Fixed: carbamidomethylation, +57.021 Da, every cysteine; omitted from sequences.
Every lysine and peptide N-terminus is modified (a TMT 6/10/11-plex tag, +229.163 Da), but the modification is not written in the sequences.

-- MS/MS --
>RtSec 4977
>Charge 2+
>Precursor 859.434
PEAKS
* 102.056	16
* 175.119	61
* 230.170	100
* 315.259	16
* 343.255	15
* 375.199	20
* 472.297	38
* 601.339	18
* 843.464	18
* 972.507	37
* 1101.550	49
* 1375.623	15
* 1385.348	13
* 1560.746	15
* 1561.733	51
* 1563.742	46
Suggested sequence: IEELEEELEAER
Conf.: 0.50
Alternative assignments: IEELEEEIEAER (0.50)
Assignments, assuming the first: 102.06: immonium E, 175.12: y1+, 230.17: cleaved tag, 315.26: a1+, 343.26: b1+, 375.20: y3+, 472.30: b2+, 601.34: b3+, 843.46: b5+, 972.51: b6+, 1101.55: b7+, 1375.62: y11+

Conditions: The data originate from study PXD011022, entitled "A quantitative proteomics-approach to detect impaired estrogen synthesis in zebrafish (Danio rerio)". Sample species: Danio rerio. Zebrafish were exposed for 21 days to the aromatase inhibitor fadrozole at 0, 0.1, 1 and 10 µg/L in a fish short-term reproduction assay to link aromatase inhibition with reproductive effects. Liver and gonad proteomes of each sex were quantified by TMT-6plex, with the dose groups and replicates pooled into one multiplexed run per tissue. The sample: material: liver; time: 21 days exposure. Proteins were proteolysed with trypsin. Data were collected on Q Exactive.